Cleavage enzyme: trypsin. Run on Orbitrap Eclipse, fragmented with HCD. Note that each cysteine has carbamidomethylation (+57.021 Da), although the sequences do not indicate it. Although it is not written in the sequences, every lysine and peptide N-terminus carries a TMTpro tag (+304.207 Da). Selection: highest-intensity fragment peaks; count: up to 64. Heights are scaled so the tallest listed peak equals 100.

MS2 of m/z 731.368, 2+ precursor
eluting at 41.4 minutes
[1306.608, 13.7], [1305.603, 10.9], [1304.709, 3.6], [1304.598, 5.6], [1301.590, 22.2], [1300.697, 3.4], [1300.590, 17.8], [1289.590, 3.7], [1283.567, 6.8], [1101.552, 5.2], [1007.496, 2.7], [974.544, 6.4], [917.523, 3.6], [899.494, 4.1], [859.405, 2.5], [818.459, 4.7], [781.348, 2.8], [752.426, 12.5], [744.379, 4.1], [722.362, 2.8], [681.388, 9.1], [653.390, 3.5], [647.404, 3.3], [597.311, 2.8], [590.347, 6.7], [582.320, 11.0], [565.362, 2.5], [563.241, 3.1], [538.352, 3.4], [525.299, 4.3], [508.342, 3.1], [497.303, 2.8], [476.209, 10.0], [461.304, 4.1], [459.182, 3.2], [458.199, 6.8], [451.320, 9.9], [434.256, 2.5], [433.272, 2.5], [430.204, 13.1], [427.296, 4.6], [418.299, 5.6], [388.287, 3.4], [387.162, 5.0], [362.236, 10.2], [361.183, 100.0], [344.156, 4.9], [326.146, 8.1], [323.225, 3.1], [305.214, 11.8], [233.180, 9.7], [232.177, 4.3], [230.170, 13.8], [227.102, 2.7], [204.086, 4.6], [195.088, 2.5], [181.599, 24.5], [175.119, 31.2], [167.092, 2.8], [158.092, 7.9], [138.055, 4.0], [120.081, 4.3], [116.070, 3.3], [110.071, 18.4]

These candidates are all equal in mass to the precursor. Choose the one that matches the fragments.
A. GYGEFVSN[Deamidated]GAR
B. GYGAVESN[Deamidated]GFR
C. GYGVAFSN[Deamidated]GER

Option C: GYGVAFSN[Deamidated]GER.

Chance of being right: 0.99
Fragment ions:
175.119	y1
361.183	y3
476.209	y4
563.241	y5
781.348	y7
362.236	b1
525.299	b2
582.320	b3
681.388	b4
752.426	b5
899.494	b6
1101.552	b8
158.092	y1-NH3
344.156	y3-NH3
458.199	y4-H2O
459.182	y4-NH3
497.303	a2
653.390	a4
722.362	p-H2O++
120.081	imm(F)
305.214	cleaved tag